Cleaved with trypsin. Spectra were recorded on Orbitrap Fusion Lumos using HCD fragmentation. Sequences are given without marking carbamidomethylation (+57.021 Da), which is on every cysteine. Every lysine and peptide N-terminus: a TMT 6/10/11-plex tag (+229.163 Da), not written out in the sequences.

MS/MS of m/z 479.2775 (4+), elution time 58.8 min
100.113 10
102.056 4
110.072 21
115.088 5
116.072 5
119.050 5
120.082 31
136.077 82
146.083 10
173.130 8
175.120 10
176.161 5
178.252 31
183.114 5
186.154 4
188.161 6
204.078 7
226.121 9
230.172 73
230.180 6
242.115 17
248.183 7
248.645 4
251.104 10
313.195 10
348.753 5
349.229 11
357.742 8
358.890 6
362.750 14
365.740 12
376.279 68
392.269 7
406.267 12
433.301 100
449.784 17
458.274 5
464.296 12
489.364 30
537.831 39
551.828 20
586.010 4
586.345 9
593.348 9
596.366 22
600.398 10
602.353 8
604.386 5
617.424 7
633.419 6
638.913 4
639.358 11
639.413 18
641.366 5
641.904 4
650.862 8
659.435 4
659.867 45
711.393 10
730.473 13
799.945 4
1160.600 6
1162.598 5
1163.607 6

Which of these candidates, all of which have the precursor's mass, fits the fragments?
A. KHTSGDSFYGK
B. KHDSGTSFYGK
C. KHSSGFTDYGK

Best fit: C
b and y ions that find a matching peak: 5 for A, 5 for B and 10 for C.

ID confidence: 99%
Fragment annotation: 433.30: y2, 136.08: imm(Y), 230.17: tag ion, 376.28: y1, 659.87: b8^2+, 120.08: imm(F), 596.37: y3, 110.07: imm(H), 551.83: b6^2+, 449.78: b4^2+, 362.75: b2^2+, 406.27: b3^2+, 711.39: y4, 593.35: b7-H2O^2+, 650.86: b8-H2O^2+, 602.35: b7^2+